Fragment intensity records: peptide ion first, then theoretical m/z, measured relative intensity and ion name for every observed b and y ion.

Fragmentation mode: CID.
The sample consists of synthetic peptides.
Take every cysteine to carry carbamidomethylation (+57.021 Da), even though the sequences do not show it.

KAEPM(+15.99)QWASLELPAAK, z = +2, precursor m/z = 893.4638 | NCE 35
[289.187,4] <y3>
[329.182,20] <b3>
[386.240,100] <y4>
[426.235,3] <b4>
[450.263,1] <y9²⁺>
[479.726,3] <b8²⁺>
[499.324,43] <y5>
[523.242,4] <b9²⁺>
[543.303,1] <y10²⁺>
[573.270,4] <b5>
[607.332,4] <y11²⁺>
[628.366,22] <y6>
[644.306,14] <b11²⁺>
[680.850,2] <y12²⁺>
[700.848,10] <b12²⁺>
[701.329,16] <b6>
[729.376,80] <y13²⁺>
[741.451,24] <y7>
[749.374,10] <b13²⁺>
[784.893,10] <b14²⁺>
[793.898,4] <y14²⁺>
[820.411,16] <b15²⁺>
[828.483,40] <y8>
[829.416,33] <y15²⁺>
[887.408,2] <b7>
[899.520,19] <y9>
[958.445,15] <b8>
[1045.477,8] <b9>
[1085.599,29] <y10>
[1158.561,17] <b10>
[1213.658,11] <y11>
[1287.604,49] <b11>
[1360.693,4] <y12>
[1400.688,82] <b12>
[1457.746,65] <y13>
[1497.741,2] <b13>
[1568.778,8] <b14>
[1586.788,3] <y14>
[1639.815,8] <b15>
[1657.825,7] <y15>

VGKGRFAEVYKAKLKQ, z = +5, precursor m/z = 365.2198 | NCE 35
[138.089,1] <y2²⁺>
[143.100,1] <b3²⁺>
[147.076,9] <y1>
[157.097,4] <b2>
[166.776,1] <b5³⁺>
[172.788,1] <y4³⁺>
[194.631,6] <y3²⁺>
[239.166,2] <y6³⁺>
[239.478,2] <b7³⁺>
[249.661,3] <b5²⁺>
[275.171,5] <y2>
[282.492,10] <b8³⁺>
[285.192,4] <b3>
[294.197,10] <y5²⁺>
[323.195,4] <b6²⁺>
[326.543,42] <y8³⁺>
[342.214,8] <b4>
[358.245,54] <y6²⁺>
[358.714,54] <b7²⁺>
[369.557,1] <y9³⁺>
[369.870,1] <b10³⁺>
[388.255,8] <y3>
[393.236,2] <y10³⁺>
[412.568,3] <b11³⁺>
[423.235,100] <b8²⁺>
[436.247,4] <b12³⁺>
[439.777,74] <y7²⁺>
[442.259,9] <y11³⁺>
[472.769,24] <b9²⁺>
[478.945,21] <b13³⁺>
[489.311,22] <y8²⁺>
[494.293,1] <y12³⁺>
[498.315,2] <b5>
[513.300,68] <y13³⁺>
[516.350,7] <y4>
[516.640,7] <b14³⁺>
[553.832,8] <y9²⁺>
[554.301,8] <b10²⁺>
[555.998,1] <y14³⁺>
[559.338,2] <b15³⁺>
[575.005,1] <y15³⁺>
[587.388,8] <y5>
[589.351,1] <y10²⁺>
[618.348,2] <b11²⁺>
[645.383,1] <b6>
[653.867,2] <b12²⁺>
[662.885,1] <y11²⁺>
[715.482,1] <y6>
[716.420,2] <b7>
[769.446,1] <y13²⁺>
[774.456,1] <b14²⁺>
[833.494,1] <y14²⁺>
[845.463,1] <b8>

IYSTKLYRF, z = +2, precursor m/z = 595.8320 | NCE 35
[277.155,24] <b2>
[297.168,1] <b5²⁺>
[322.187,8] <y2>
[363.719,17] <y5²⁺>
[364.187,17] <b3>
[414.242,5] <y6²⁺>
[435.242,1] <b7²⁺>
[457.758,100] <y7²⁺>
[465.234,2] <b4>
[485.251,41] <y3>
[513.293,46] <b8²⁺>
[539.290,98] <y8²⁺>
[598.335,7] <y4>
[706.413,12] <b6>
[726.430,33] <y5>
[827.477,31] <y6>
[869.477,5] <b7>
[914.509,100] <y7>
[1025.578,1] <b8>
[1077.573,6] <y8>

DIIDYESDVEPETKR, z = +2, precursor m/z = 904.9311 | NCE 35
[303.214,1] <y2>
[342.202,3] <b3>
[404.262,9] <y3>
[429.738,1] <y7²⁺>
[457.229,9] <b4>
[487.251,1] <y8²⁺>
[530.767,4] <y9²⁺>
[533.304,2] <y4>
[595.288,3] <y10²⁺>
[620.293,7] <b5>
[630.357,100] <y5>
[676.820,43] <y11²⁺>
[734.334,24] <y12²⁺>
[749.335,12] <b6>
[759.400,46] <y6>
[790.876,41] <y13²⁺>
[836.367,5] <b7>
[847.418,25] <y14²⁺>
[858.468,45] <y7>
[951.394,11] <b8>
[973.495,21] <y8>
[1050.463,14] <b9>
[1060.527,64] <y9>
[1179.505,11] <b10>
[1189.570,41] <y10>
[1276.558,1] <b11>
[1352.633,18] <y11>
[1405.601,1] <b12>
[1467.660,19] <y12>
[1506.648,1] <b13>
[1580.744,3] <y13>
[1634.743,1] <b14>

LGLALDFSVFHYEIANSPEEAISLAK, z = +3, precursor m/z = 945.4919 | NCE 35
[284.197,2] <b3>
[331.234,2] <y3>
[355.234,6] <b4>
[418.266,12] <y4>
[430.740,1] <y8²⁺>
[468.318,6] <b5>
[479.266,16] <y9²⁺>
[531.350,4] <y5>
[579.804,1] <y11²⁺>
[583.345,24] <b6>
[600.824,2] <b11²⁺>
[602.387,5] <y6>
[615.322,1] <y12²⁺>
[671.864,8] <y13²⁺>
[682.356,4] <b12²⁺>
[730.413,15] <b7>
[731.430,13] <y7>
[736.386,1] <y14²⁺>
[746.877,38] <b13²⁺>
[803.419,41] <b14²⁺>
[817.445,9] <b8>
[838.938,49] <b15²⁺>
[860.472,10] <y8>
[886.447,11] <y16²⁺>
[895.959,56] <b16²⁺>
[957.525,100] <y9>
[959.981,10] <y17²⁺>
[1044.557,50] <y10>
[1053.031,9] <y19²⁺>
[1063.582,2] <b10>
[1126.565,59] <y20²⁺>
[1152.563,12] <b21²⁺>
[1158.600,44] <y11>
[1184.079,55] <y21²⁺>
[1200.641,16] <b11>
[1209.105,7] <b22²⁺>
[1229.637,28] <y12>
[1342.721,15] <y13>
[1471.764,3] <y14>
[1492.747,12] <b13>
[1605.831,10] <b14>
[1676.868,7] <b15>
[1790.911,4] <b16>
[1877.943,3] <b17>

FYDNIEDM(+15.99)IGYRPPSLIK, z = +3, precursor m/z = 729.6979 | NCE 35
[260.197,1] <y2>
[279.186,1] <y5²⁺>
[311.139,6] <b2>
[373.281,1] <y3>
[405.763,2] <y7²⁺>
[426.166,5] <b3>
[460.313,1] <y4>
[487.295,3] <y8²⁺>
[515.806,12] <y9²⁺>
[540.209,3] <b4>
[557.366,1] <y5>
[572.348,4] <y10²⁺>
[645.866,8] <y11²⁺>
[653.293,13] <b5>
[654.419,8] <y6>
[703.379,20] <y12²⁺>
[767.900,98] <y13²⁺>
[782.336,1] <b6>
[810.520,1] <y7>
[815.864,1] <b13²⁺>
[824.442,19] <y14²⁺>
[864.390,1] <b14²⁺>
[881.464,24] <y15²⁺>
[897.362,2] <b7>
[907.906,2] <b15²⁺>
[938.977,100] <y16²⁺>
[964.448,1] <b16²⁺>
[973.583,1] <y8>
[1020.509,10] <y17²⁺>
[1020.990,10] <b17²⁺>
[1030.604,1] <y9>
[1044.398,1] <b8>
[1143.688,1] <y10>
[1157.482,1] <b9>
[1214.503,1] <b10>
[1290.724,1] <y11>
[1377.567,1] <b11>
[1533.668,1] <b12>
[1534.793,1] <y13>
[1647.877,1] <y14>
[1761.920,1] <y15>

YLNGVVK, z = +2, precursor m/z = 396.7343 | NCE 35
[147.113,3] <y1>
[246.181,2] <y2>
[258.661,1] <y5²⁺>
[277.155,25] <b2>
[315.203,1] <y6²⁺>
[345.250,1] <y3>
[391.198,1] <b3>
[402.271,4] <y4>
[448.219,1] <b4>
[516.314,100] <y5>
[547.287,1] <b5>
[629.398,16] <y6>
[646.356,2] <b6>

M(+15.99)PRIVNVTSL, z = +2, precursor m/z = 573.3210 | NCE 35
[219.134,41] <y2>
[245.095,4] <b2>
[320.182,37] <y3>
[364.200,5] <b6²⁺>
[401.197,3] <b3>
[413.734,29] <b7²⁺>
[419.250,7] <y4>
[451.277,5] <y8²⁺>
[464.258,60] <b8²⁺>
[507.774,91] <b9²⁺>
[514.281,5] <b4>
[533.293,17] <y5>
[613.349,26] <b5>
[632.361,2] <y6>
[727.392,20] <b6>
[745.445,1] <y7>
[826.460,100] <b7>
[901.547,5] <y8>
[927.508,96] <b8>
[998.599,1] <y9>
[1014.540,8] <b9>